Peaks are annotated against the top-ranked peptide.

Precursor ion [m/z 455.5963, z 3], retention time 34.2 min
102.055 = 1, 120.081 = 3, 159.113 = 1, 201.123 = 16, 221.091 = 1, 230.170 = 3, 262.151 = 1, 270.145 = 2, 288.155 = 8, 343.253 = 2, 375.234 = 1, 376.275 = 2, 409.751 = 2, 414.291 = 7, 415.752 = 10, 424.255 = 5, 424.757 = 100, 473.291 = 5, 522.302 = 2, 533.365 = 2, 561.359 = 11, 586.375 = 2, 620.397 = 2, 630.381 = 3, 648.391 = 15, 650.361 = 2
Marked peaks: 262.15 (y2) | 375.23 (y3) | 522.30 (y4) | 650.36 (y5) | 473.29 (b2) | 586.38 (b3) | 102.06 (immonium E) | 120.08 (immonium F) | 230.17 (cleaved tag)
Best hit: DK(+229.16)LEQFLSR (fairly confident, 90%)
Elemental formula: C58[13C]4H102N15[15N]O18
Theoretical neutral mass: 1363.7663 Da
Backbone bonds with an ion: 6 of 8
Observed mass: 1363.767 Da
Residues whose order the peaks leave open: D1-K2, S8-R9

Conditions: The origin of the sample is Oceanidesulfovibrio marinus. The sample: run type: fraction series; strain: CS1; material: cells. The proteins were cleaved with trypsin. Fragmentation was carried out by HCD, with Q Exactive Plus as the instrument.